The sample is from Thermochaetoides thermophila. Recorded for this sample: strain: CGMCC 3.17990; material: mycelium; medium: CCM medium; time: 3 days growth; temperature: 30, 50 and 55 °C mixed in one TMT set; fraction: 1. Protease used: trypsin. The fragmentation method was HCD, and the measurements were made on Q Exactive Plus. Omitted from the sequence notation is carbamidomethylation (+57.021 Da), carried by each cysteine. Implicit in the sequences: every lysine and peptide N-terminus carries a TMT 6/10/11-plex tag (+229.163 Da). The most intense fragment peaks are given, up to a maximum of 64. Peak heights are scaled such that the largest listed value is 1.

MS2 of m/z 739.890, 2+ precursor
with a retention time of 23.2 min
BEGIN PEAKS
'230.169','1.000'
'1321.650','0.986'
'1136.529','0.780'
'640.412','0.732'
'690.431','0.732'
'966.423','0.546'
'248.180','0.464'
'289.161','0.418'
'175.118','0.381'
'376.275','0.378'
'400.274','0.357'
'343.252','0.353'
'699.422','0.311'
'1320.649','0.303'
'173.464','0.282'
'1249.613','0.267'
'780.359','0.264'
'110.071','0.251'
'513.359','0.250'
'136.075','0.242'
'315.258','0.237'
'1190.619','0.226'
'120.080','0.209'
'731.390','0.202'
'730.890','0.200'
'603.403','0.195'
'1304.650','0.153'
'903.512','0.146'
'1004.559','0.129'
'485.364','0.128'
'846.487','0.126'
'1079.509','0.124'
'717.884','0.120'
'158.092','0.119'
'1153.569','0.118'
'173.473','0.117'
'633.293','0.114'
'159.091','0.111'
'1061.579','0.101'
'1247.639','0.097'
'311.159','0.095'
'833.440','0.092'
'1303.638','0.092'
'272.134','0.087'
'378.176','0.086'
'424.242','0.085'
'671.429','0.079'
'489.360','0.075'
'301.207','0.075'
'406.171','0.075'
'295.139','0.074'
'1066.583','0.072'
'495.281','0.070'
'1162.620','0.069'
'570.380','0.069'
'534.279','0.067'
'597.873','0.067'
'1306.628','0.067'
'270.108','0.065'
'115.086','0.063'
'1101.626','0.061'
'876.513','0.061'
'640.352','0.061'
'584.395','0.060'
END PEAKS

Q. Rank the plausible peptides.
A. LGIGEFGTGEGGR
Certainty: 99%

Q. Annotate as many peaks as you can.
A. 120.080 immonium F, 158.092 y1-NH3, 175.118 y1, 230.169 whole tag, 272.134 y3-NH3, 289.161 y3, 315.258 a1, 343.252 b1, 400.274 b2, 485.364 a3, 513.359 b3, 570.380 b4, 633.293 y7, 671.429 a5, 699.422 b5, 730.890 p-H2O(2+), 731.390 p-H2O(2+) M+1, 780.359 y8, 846.487 b6, 903.512 b7, 966.423 y10, 1004.559 b8, 1061.579 b9, 1079.509 y11, 1136.529 y12, 1162.620 a10, 1190.619 b10, 1247.639 b11

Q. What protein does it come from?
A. RNA polymerase II-associated protein RBA50 (CTHT_0017290, G0S2H9, Chaetomium thermophilum), residues 383 to 395.

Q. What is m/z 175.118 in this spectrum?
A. m/z 175.118 is y1: the last residue (R), charge 1+.

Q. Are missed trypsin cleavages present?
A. Missed cleavages: none.